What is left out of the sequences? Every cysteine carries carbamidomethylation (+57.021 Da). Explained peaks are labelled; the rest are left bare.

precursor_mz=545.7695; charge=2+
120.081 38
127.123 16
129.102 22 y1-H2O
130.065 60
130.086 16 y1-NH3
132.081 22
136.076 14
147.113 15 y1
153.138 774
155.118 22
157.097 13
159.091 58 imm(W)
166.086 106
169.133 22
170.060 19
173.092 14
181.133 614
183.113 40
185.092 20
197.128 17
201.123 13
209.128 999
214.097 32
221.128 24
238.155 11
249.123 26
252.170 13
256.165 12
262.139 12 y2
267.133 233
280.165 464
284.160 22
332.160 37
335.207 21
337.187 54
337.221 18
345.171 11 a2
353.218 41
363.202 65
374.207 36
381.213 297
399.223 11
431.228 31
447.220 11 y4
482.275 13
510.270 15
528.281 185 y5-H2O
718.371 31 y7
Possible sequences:
* WWTAVNADK | 0.90
Chemical formula: C51H71N13O14
Bond coverage: 4 of 8
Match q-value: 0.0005

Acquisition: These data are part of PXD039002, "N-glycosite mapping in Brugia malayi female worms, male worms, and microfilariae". The analysed material came from Brugia malayi. Experimental condition: material: microfilariae; time: microfilariae; treatment: PNGase F deglycosylation in 18O water; extract: total tryptic peptides (no enrichment). Proteins were proteolysed with trypsin. Precursors were fragmented using HCD; instrument: Q Exactive.